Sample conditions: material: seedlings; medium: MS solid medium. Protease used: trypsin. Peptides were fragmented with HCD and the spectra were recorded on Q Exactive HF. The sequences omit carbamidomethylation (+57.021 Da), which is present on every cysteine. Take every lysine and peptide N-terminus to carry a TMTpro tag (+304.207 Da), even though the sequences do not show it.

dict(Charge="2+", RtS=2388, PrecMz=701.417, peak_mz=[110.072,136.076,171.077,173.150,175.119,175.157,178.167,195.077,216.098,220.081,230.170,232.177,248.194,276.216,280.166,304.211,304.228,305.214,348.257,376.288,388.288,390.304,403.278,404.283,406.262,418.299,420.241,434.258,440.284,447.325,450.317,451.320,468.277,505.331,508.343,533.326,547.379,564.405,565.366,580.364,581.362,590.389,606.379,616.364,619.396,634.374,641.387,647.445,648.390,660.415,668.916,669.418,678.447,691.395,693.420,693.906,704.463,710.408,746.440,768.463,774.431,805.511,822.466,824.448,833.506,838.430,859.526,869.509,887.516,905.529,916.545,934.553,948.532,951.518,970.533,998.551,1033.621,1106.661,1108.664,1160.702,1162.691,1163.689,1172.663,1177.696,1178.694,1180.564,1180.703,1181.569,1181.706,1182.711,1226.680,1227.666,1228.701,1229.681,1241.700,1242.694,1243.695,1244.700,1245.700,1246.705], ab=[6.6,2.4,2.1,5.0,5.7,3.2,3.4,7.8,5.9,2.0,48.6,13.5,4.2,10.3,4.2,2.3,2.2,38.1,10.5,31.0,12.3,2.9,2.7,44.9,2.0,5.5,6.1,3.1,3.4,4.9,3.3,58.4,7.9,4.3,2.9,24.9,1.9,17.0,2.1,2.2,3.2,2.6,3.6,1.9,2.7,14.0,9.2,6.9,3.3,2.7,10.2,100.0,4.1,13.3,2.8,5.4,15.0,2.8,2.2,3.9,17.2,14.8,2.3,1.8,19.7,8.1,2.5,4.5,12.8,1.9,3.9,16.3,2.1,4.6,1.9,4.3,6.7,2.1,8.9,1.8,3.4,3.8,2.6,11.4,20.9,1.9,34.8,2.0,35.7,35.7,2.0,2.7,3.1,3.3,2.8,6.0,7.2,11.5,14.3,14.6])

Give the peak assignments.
{"451.320": "y1", "564.405": "y2", "768.463": "y4", "869.509": "y5", "998.551": "y6", "404.283": "b1", "533.326": "b2", "634.374": "b3", "691.395": "b4", "838.430": "b5", "951.518": "b6", "547.379": "y2-17", "647.445": "y3-64", "704.463": "y4-64", "805.511": "y5-64", "934.553": "y6-64", "616.364": "b3-18", "774.431": "b5-64", "887.516": "b6-64", "376.288": "a1", "505.331": "a2", "606.379": "a3", "669.418": "precursor-64^2+", "305.214": "intact tag"}

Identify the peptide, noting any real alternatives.
VETGM(ox)IK
Estimated confidence: very high

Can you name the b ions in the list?
b1, b2, b3, b4, b5 and b6.